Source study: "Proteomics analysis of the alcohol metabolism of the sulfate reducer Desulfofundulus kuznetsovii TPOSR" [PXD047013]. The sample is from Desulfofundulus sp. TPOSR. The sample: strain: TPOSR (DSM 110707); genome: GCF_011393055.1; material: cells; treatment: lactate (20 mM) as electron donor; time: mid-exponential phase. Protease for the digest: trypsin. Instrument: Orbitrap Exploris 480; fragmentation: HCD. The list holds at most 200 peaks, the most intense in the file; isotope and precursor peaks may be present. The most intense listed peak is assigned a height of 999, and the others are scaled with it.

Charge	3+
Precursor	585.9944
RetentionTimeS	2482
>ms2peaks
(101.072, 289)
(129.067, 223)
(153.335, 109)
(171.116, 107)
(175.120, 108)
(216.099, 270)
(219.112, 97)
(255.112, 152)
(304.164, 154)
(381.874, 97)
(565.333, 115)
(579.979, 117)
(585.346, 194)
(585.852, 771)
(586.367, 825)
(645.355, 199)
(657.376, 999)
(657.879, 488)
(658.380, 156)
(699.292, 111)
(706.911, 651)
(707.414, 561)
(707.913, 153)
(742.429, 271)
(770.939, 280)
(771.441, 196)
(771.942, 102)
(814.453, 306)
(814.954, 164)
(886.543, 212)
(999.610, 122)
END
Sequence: GASGAVGQEILKVLEER - very strong
PTMs: none; Calculated mass: 1754.9527 Da; Precursor error: +5.0 ppm; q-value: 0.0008; From protein: Aspartate-semialdehyde dehydrogenase (asd, A0A1M6B6U7); Neutral mass: 1754.961 Da; Cleavage: one end was not made by the enzyme
What each peak is:
- y1+, 175.120
- y2+, 304.164
- y5+, 645.355
- y7+, 886.543
- y8+, 999.610
- y11++, 657.376
- y12++, 706.911
- y13++, 742.429
- y14++, 770.939
- y15++, 814.453
- b2+, 129.067
- b3+, 216.099
- b4-H2O+, 255.112
- a2+, 101.072
- p-H2O+++, 579.979
- y11++ isotope, 657.879
- y11++ 2nd isotope, 658.380
- y12++ isotope, 707.414
- y12++ 2nd isotope, 707.913
- y14++ isotope, 771.441
- y14++ 2nd isotope, 771.942
- y15++ isotope, 814.954